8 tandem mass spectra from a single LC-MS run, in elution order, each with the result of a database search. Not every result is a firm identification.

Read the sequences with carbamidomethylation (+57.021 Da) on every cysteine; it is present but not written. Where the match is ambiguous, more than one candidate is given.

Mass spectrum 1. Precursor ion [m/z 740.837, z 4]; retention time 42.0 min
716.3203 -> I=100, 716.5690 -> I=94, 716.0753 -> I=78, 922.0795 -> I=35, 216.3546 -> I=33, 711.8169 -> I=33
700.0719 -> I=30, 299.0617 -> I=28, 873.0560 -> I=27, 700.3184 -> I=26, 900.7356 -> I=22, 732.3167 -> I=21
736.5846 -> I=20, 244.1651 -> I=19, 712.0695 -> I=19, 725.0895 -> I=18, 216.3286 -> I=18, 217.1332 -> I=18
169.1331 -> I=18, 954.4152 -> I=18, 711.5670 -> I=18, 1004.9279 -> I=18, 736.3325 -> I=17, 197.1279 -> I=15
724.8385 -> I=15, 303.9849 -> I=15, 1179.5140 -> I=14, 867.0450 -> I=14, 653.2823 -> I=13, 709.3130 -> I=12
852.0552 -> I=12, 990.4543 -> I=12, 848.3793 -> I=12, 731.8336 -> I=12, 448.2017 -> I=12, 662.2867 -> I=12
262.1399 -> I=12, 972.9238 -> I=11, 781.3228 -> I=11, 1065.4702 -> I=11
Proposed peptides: {"VPFDAATLHTSTAM(ox)AAQHGM(ox)DDDGRGQK": 0.60, "none of these": 0.40}
Interpreted peaks:
716.3203 -> I=100 = y27^4 13C, 716.5690 -> I=94 = y27^4 13C2, 716.0753 -> I=78 = y27^4, 922.0795 -> I=35 = y26^3, 216.3546 -> I=33 = unknown, 711.8169 -> I=33 = unknown
700.0719 -> I=30 = unknown, 299.0617 -> I=28 = unknown, 873.0560 -> I=27 = y25^3, 700.3184 -> I=26 = unknown, 900.7356 -> I=22 = unknown, 732.3167 -> I=21 = unknown
736.5846 -> I=20 = p-NH3^4, 244.1651 -> I=19 = unknown, 712.0695 -> I=19 = unknown, 725.0895 -> I=18 = p-CH4SO^4 13C, 216.3286 -> I=18 = unknown, 217.1332 -> I=18 = unknown
169.1331 -> I=18 = a2, 954.4152 -> I=18 = y18^2, 711.5670 -> I=18 = unknown, 1004.9279 -> I=18 = y19^2, 736.3325 -> I=17 = p-H2O^4, 197.1279 -> I=15 = b2
724.8385 -> I=15 = p-CH4SO^4, 303.9849 -> I=15 = unknown, 1179.5140 -> I=14 = unknown, 867.0450 -> I=14 = unknown, 653.2823 -> I=13 = unknown, 709.3130 -> I=12 = unknown
852.0552 -> I=12 = unknown, 990.4543 -> I=12 = unknown, 848.3793 -> I=12 = unknown, 731.8336 -> I=12 = unknown, 448.2017 -> I=12 = unknown, 662.2867 -> I=12 = unknown
262.1399 -> I=12 = unknown, 972.9238 -> I=11 = unknown, 781.3228 -> I=11 = unknown, 1065.4702 -> I=11 = unknown

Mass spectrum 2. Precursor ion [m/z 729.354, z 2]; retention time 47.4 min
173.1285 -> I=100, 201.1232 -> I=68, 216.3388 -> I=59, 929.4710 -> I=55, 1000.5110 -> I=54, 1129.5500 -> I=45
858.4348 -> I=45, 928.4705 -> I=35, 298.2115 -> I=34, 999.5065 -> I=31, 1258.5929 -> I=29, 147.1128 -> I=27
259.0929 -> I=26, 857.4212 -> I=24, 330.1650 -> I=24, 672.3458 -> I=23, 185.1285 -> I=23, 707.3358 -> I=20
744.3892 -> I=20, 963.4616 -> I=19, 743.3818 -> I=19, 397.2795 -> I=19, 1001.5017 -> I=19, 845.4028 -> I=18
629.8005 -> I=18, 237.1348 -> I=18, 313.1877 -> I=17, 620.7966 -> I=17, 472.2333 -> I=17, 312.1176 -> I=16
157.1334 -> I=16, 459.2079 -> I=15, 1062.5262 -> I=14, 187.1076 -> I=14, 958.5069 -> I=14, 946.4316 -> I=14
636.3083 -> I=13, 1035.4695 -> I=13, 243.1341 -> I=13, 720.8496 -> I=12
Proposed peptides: {"SLEEAANASLGHMK": 0.99}
Backbone bonds with an ion: 9 of 13
Order taken from the database: S1-L2, S9-L10, G11-M13
Interpreted peaks:
173.1285 -> I=100 = a2, 201.1232 -> I=68 = b2, 216.3388 -> I=59 = unknown, 929.4710 -> I=55 = unknown, 1000.5110 -> I=54 = unknown, 1129.5500 -> I=45 = unknown
858.4348 -> I=45 = unknown, 928.4705 -> I=35 = y9, 298.2115 -> I=34 = unknown, 999.5065 -> I=31 = y10, 1258.5929 -> I=29 = unknown, 147.1128 -> I=27 = y1
259.0929 -> I=26 = unknown, 857.4212 -> I=24 = y8, 330.1650 -> I=24 = b3, 672.3458 -> I=23 = y6, 185.1285 -> I=23 = unknown, 707.3358 -> I=20 = unknown
744.3892 -> I=20 = unknown, 963.4616 -> I=19 = unknown, 743.3818 -> I=19 = y7, 397.2795 -> I=19 = unknown, 1001.5017 -> I=19 = unknown, 845.4028 -> I=18 = unknown
629.8005 -> I=18 = unknown, 237.1348 -> I=18 = unknown, 313.1877 -> I=17 = unknown, 620.7966 -> I=17 = unknown, 472.2333 -> I=17 = y4, 312.1176 -> I=16 = unknown
157.1334 -> I=16 = unknown, 459.2079 -> I=15 = b4, 1062.5262 -> I=14 = unknown, 187.1076 -> I=14 = unknown, 958.5069 -> I=14 = unknown, 946.4316 -> I=14 = unknown
636.3083 -> I=13 = unknown, 1035.4695 -> I=13 = unknown, 243.1341 -> I=13 = unknown, 720.8496 -> I=12 = p-NH3^2

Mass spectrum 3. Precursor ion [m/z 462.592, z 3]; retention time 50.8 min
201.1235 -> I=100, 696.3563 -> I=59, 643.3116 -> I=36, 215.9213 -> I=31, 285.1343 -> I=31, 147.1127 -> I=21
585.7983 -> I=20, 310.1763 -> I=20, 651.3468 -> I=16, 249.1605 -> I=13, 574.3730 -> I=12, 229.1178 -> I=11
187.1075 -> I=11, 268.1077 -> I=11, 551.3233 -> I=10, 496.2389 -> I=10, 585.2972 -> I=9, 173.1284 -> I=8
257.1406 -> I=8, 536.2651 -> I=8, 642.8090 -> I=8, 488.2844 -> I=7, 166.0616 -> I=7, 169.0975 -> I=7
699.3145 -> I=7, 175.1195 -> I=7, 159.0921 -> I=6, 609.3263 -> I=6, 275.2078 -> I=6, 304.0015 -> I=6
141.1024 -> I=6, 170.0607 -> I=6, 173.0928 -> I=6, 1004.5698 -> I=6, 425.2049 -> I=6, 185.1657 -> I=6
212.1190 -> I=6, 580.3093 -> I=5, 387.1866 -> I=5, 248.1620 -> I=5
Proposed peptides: {"FHPSTEIIWKK": 0.99}
Backbone bonds with an ion: 6 of 10
Order taken from the database: F1-H2, S4-E6, I8-W9
Interpreted peaks:
201.1235 -> I=100 = unknown, 696.3563 -> I=59 = unknown, 643.3116 -> I=36 = unknown, 215.9213 -> I=31 = unknown, 285.1343 -> I=31 = b2, 147.1127 -> I=21 = y1
585.7983 -> I=20 = unknown, 310.1763 -> I=20 = unknown, 651.3468 -> I=16 = unknown, 249.1605 -> I=13 = unknown, 574.3730 -> I=12 = y4, 229.1178 -> I=11 = unknown
187.1075 -> I=11 = unknown, 268.1077 -> I=11 = unknown, 551.3233 -> I=10 = y9^2, 496.2389 -> I=10 = unknown, 585.2972 -> I=9 = unknown, 173.1284 -> I=8 = unknown
257.1406 -> I=8 = a2, 536.2651 -> I=8 = unknown, 642.8090 -> I=8 = unknown, 488.2844 -> I=7 = unknown, 166.0616 -> I=7 = unknown, 169.0975 -> I=7 = unknown
699.3145 -> I=7 = b6, 175.1195 -> I=7 = unknown, 159.0921 -> I=6 = imm W, 609.3263 -> I=6 = unknown, 275.2078 -> I=6 = y2, 304.0015 -> I=6 = unknown
141.1024 -> I=6 = unknown, 170.0607 -> I=6 = unknown, 173.0928 -> I=6 = unknown, 1004.5698 -> I=6 = y8, 425.2049 -> I=6 = unknown, 185.1657 -> I=6 = unknown
212.1190 -> I=6 = unknown, 580.3093 -> I=5 = unknown, 387.1866 -> I=5 = unknown, 248.1620 -> I=5 = unknown
Probably mixed in: DISLADYK [z=2] - 229.1178 b2, 310.1763 y2, 425.2049 y3, 496.2389 y4, 609.3263 y5, 696.3563 y6

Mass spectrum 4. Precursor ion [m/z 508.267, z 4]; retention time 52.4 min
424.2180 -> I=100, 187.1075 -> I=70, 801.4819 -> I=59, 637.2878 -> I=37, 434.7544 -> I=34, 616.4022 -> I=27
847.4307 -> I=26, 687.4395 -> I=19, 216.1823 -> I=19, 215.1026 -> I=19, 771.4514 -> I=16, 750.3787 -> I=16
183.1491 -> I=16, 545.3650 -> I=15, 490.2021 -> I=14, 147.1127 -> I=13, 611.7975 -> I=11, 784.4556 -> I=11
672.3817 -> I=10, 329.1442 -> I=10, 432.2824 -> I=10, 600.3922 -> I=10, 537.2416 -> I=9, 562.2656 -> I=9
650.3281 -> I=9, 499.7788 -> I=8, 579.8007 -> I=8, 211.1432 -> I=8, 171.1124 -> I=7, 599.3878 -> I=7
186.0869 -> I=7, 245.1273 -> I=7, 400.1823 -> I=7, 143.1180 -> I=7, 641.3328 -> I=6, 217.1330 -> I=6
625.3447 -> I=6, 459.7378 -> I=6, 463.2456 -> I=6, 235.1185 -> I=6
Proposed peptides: {"AEHAQIVDQLTAQHEALR": 0.90}
Backbone bonds with an ion: 5 of 17
Order taken from the database: A1-Q5, D8-L10, T11-Q13, H14-R18
Interpreted peaks:
424.2180 -> I=100 = unknown, 187.1075 -> I=70 = unknown, 801.4819 -> I=59 = unknown, 637.2878 -> I=37 = unknown, 434.7544 -> I=34 = unknown, 616.4022 -> I=27 = unknown
847.4307 -> I=26 = unknown, 687.4395 -> I=19 = unknown, 216.1823 -> I=19 = unknown, 215.1026 -> I=19 = unknown, 771.4514 -> I=16 = unknown, 750.3787 -> I=16 = unknown
183.1491 -> I=16 = unknown, 545.3650 -> I=15 = unknown, 490.2021 -> I=14 = unknown, 147.1127 -> I=13 = unknown, 611.7975 -> I=11 = unknown, 784.4556 -> I=11 = unknown
672.3817 -> I=10 = unknown, 329.1442 -> I=10 = unknown, 432.2824 -> I=10 = unknown, 600.3922 -> I=10 = unknown, 537.2416 -> I=9 = b5, 562.2656 -> I=9 = unknown
650.3281 -> I=9 = b6, 499.7788 -> I=8 = unknown, 579.8007 -> I=8 = unknown, 211.1432 -> I=8 = unknown, 171.1124 -> I=7 = unknown, 599.3878 -> I=7 = unknown
186.0869 -> I=7 = unknown, 245.1273 -> I=7 = unknown, 400.1823 -> I=7 = unknown, 143.1180 -> I=7 = unknown, 641.3328 -> I=6 = y11^2, 217.1330 -> I=6 = unknown
625.3447 -> I=6 = y5, 459.7378 -> I=6 = unknown, 463.2456 -> I=6 = y8^2, 235.1185 -> I=6 = unknown

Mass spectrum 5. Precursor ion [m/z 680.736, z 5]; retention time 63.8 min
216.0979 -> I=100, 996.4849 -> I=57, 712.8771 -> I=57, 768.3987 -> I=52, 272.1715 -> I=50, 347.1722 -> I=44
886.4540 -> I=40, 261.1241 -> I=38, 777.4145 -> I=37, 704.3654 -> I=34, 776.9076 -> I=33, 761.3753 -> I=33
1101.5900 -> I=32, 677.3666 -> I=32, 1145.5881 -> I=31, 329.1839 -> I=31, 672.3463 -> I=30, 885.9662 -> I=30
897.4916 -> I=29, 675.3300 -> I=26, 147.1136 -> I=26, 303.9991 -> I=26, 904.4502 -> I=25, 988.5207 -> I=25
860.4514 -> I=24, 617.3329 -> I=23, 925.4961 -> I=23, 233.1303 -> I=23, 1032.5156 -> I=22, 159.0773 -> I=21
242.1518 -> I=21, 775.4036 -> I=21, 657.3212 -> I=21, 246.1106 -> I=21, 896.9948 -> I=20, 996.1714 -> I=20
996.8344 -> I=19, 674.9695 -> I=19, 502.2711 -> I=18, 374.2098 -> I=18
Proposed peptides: {"TGSPAPSADHVQEASDPSLQALESHQDDILKR": 0.60, "none of these": 0.40}
Interpreted peaks:
216.0979 -> I=100 = unknown, 996.4849 -> I=57 = unknown, 712.8771 -> I=57 = y12^2, 768.3987 -> I=52 = y13-NH3^2, 272.1715 -> I=50 = unknown, 347.1722 -> I=44 = unknown
886.4540 -> I=40 = unknown, 261.1241 -> I=38 = unknown, 777.4145 -> I=37 = y13^2 13C, 704.3654 -> I=34 = y12-NH3^2, 776.9076 -> I=33 = y13^2, 761.3753 -> I=33 = unknown
1101.5900 -> I=32 = unknown, 677.3666 -> I=32 = y11^2, 1145.5881 -> I=31 = unknown, 329.1839 -> I=31 = internal-SLQ, 672.3463 -> I=30 = unknown, 885.9662 -> I=30 = unknown
897.4916 -> I=29 = unknown, 675.3300 -> I=26 = unknown, 147.1136 -> I=26 = unknown, 303.9991 -> I=26 = unknown, 904.4502 -> I=25 = unknown, 988.5207 -> I=25 = unknown
860.4514 -> I=24 = unknown, 617.3329 -> I=23 = y16^3, 925.4961 -> I=23 = y16^2, 233.1303 -> I=23 = unknown, 1032.5156 -> I=22 = unknown, 159.0773 -> I=21 = b2
242.1518 -> I=21 = unknown, 775.4036 -> I=21 = unknown, 657.3212 -> I=21 = unknown, 246.1106 -> I=21 = b3, 896.9948 -> I=20 = unknown, 996.1714 -> I=20 = y27^3
996.8344 -> I=19 = unknown, 674.9695 -> I=19 = unknown, 502.2711 -> I=18 = unknown, 374.2098 -> I=18 = unknown

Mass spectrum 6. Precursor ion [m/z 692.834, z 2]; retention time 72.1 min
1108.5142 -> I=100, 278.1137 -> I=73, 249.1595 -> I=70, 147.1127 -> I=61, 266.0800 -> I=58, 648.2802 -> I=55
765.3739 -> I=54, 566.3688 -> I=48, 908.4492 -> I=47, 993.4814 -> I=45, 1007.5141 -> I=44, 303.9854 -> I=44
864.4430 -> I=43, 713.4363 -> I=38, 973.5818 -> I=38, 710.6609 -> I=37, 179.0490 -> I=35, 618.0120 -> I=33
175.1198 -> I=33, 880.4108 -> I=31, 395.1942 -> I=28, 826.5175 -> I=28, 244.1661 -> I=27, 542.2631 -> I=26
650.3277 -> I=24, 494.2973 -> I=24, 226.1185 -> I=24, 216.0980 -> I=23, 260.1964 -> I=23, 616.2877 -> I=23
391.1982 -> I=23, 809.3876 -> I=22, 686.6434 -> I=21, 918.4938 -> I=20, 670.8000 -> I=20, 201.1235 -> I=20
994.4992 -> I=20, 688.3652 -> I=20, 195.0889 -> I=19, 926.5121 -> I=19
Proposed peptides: {"LYDEVNMMTIR": 0.99}
Backbone bonds with an ion: 5 of 10
Order taken from the database: L1-Y2, N6-I10
Interpreted peaks:
1108.5142 -> I=100 = y9, 278.1137 -> I=73 = unknown, 249.1595 -> I=70 = a2, 147.1127 -> I=61 = unknown, 266.0800 -> I=58 = unknown, 648.2802 -> I=55 = unknown
765.3739 -> I=54 = y6, 566.3688 -> I=48 = unknown, 908.4492 -> I=47 = unknown, 993.4814 -> I=45 = y8, 1007.5141 -> I=44 = unknown, 303.9854 -> I=44 = unknown
864.4430 -> I=43 = y7, 713.4363 -> I=38 = unknown, 973.5818 -> I=38 = unknown, 710.6609 -> I=37 = unknown, 179.0490 -> I=35 = unknown, 618.0120 -> I=33 = unknown
175.1198 -> I=33 = y1, 880.4108 -> I=31 = unknown, 395.1942 -> I=28 = unknown, 826.5175 -> I=28 = unknown, 244.1661 -> I=27 = unknown, 542.2631 -> I=26 = unknown
650.3277 -> I=24 = unknown, 494.2973 -> I=24 = unknown, 226.1185 -> I=24 = unknown, 216.0980 -> I=23 = unknown, 260.1964 -> I=23 = unknown, 616.2877 -> I=23 = unknown
391.1982 -> I=23 = unknown, 809.3876 -> I=22 = unknown, 686.6434 -> I=21 = unknown, 918.4938 -> I=20 = unknown, 670.8000 -> I=20 = unknown, 201.1235 -> I=20 = unknown
994.4992 -> I=20 = unknown, 688.3652 -> I=20 = unknown, 195.0889 -> I=19 = unknown, 926.5121 -> I=19 = unknown

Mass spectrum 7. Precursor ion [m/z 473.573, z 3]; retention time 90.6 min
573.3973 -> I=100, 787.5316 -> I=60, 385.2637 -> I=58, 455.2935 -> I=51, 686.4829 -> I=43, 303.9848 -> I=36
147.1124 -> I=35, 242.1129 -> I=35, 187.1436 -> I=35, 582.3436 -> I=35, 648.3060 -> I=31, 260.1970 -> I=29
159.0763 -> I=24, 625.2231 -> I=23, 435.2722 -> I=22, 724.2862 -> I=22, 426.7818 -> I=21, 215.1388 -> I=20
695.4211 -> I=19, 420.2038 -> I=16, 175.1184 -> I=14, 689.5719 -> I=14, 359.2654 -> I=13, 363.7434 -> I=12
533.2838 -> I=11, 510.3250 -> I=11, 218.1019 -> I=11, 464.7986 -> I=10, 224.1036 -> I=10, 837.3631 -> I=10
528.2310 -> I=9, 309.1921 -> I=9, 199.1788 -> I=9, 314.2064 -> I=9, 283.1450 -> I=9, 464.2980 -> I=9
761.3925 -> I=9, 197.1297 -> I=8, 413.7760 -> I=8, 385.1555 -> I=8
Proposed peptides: {"ADHGDEVLFLFR": 0.90}
Backbone bonds with an ion: 5 of 11
Order taken from the database: A1-E6, L10-F11
Interpreted peaks:
573.3973 -> I=100 = unknown, 787.5316 -> I=60 = unknown, 385.2637 -> I=58 = unknown, 455.2935 -> I=51 = unknown, 686.4829 -> I=43 = unknown, 303.9848 -> I=36 = unknown
147.1124 -> I=35 = unknown, 242.1129 -> I=35 = unknown, 187.1436 -> I=35 = unknown, 582.3436 -> I=35 = y4, 648.3060 -> I=31 = unknown, 260.1970 -> I=29 = unknown
159.0763 -> I=24 = a2, 625.2231 -> I=23 = b6, 435.2722 -> I=22 = y3, 724.2862 -> I=22 = b7, 426.7818 -> I=21 = unknown, 215.1388 -> I=20 = unknown
695.4211 -> I=19 = y5, 420.2038 -> I=16 = unknown, 175.1184 -> I=14 = y1, 689.5719 -> I=14 = unknown, 359.2654 -> I=13 = unknown, 363.7434 -> I=12 = unknown
533.2838 -> I=11 = unknown, 510.3250 -> I=11 = unknown, 218.1019 -> I=11 = unknown, 464.7986 -> I=10 = unknown, 224.1036 -> I=10 = unknown, 837.3631 -> I=10 = b8
528.2310 -> I=9 = unknown, 309.1921 -> I=9 = unknown, 199.1788 -> I=9 = unknown, 314.2064 -> I=9 = unknown, 283.1450 -> I=9 = unknown, 464.2980 -> I=9 = unknown
761.3925 -> I=9 = unknown, 197.1297 -> I=8 = unknown, 413.7760 -> I=8 = unknown, 385.1555 -> I=8 = unknown
Probably mixed in: GTTITLVLK [z=2] - 147.1124 y1, 260.1970 y2, 359.2654 y3, 573.3973 y5, 686.4829 y6, 787.5316 y7

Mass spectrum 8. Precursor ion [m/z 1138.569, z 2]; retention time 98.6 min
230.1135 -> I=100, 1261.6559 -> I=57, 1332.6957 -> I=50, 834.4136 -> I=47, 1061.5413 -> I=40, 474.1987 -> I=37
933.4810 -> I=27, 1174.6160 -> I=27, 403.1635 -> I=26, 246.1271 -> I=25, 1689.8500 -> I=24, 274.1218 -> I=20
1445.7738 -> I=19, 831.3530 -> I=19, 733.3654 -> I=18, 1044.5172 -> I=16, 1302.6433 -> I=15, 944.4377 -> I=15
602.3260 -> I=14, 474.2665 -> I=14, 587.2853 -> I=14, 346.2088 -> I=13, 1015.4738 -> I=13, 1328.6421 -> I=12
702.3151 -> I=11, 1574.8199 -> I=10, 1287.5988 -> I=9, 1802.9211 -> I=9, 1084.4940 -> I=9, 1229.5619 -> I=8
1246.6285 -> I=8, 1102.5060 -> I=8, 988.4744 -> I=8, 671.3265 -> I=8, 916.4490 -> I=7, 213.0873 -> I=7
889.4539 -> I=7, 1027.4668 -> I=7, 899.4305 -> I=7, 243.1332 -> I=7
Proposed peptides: {"CIEALDELASLQVTMQQAQK": 0.99}
Backbone bonds with an ion: 16 of 19
Order taken from the database: C1-I2, A18-K20
Interpreted peaks:
230.1135 -> I=100 = unknown, 1261.6559 -> I=57 = y11, 1332.6957 -> I=50 = y12, 834.4136 -> I=47 = y7, 1061.5413 -> I=40 = y9, 474.1987 -> I=37 = b4
933.4810 -> I=27 = y8, 1174.6160 -> I=27 = y10, 403.1635 -> I=26 = b3, 246.1271 -> I=25 = a2, 1689.8500 -> I=24 = y15, 274.1218 -> I=20 = b2
1445.7738 -> I=19 = y13, 831.3530 -> I=19 = b7, 733.3654 -> I=18 = y6, 1044.5172 -> I=16 = y9-NH3, 1302.6433 -> I=15 = unknown, 944.4377 -> I=15 = b8
602.3260 -> I=14 = y5, 474.2665 -> I=14 = y4, 587.2853 -> I=14 = b5, 346.2088 -> I=13 = y3, 1015.4738 -> I=13 = b9, 1328.6421 -> I=12 = unknown
702.3151 -> I=11 = b6, 1574.8199 -> I=10 = y14, 1287.5988 -> I=9 = unknown, 1802.9211 -> I=9 = y16, 1084.4940 -> I=9 = b10-H2O, 1229.5619 -> I=8 = unknown
1246.6285 -> I=8 = unknown, 1102.5060 -> I=8 = b10, 988.4744 -> I=8 = unknown, 671.3265 -> I=8 = unknown, 916.4490 -> I=7 = y8-NH3, 213.0873 -> I=7 = unknown
889.4539 -> I=7 = unknown, 1027.4668 -> I=7 = unknown, 899.4305 -> I=7 = unknown, 243.1332 -> I=7 = internal-IE

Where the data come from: The sample was obtained from Bos taurus. Conditions of this sample: material: testes parenchyma. The digestion used trypsin. These are HCD spectra acquired on Q Exactive.